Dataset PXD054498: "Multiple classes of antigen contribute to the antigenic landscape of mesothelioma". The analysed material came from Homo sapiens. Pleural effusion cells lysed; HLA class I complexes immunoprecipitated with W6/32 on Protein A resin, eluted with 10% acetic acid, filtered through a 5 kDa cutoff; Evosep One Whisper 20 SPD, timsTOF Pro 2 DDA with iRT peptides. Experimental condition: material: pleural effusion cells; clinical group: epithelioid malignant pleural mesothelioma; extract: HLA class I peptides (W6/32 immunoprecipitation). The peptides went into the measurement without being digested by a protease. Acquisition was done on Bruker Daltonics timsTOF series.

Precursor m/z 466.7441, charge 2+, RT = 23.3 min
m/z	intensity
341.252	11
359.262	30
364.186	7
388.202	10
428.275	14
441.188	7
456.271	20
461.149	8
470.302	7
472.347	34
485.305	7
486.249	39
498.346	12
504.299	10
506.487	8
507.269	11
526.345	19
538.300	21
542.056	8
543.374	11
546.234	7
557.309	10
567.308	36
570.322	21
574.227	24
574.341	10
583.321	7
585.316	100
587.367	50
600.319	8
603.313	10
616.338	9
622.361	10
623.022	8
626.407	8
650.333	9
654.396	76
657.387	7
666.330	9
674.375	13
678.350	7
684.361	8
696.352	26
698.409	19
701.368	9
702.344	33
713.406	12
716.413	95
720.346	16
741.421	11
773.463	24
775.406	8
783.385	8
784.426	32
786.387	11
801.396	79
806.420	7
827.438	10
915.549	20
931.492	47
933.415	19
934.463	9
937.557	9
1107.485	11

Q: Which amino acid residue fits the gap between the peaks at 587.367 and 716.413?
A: Subtraction gives 129.046, which matches the residue mass of glutamate (E) (129.043).

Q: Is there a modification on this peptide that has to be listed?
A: No modifications to list.

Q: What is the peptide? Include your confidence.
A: SEEDLKVL - very high, 99%

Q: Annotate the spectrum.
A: 341.252: y3-18; 359.262: y3; 461.149: b4; 472.347: y4; 486.249: int. EDLK; 546.234: a5; 574.227: b5; 587.367: y5; 698.409: y6-18; 716.413: y6; 783.385: b7-18; 801.396: b7; 827.438: y7-18

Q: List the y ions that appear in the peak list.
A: y3, y4, y5 and y6.

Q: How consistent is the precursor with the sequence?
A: The m/z calculates to 466.7504, so the error is -13.5 ppm.

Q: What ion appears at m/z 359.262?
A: The peak at m/z 359.262 is y3: the last 3 residues (KVL), charge 1+.

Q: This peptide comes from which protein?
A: Polypyrimidine tract-binding protein 1 (PTBP1, P26599), residues 492 to 499.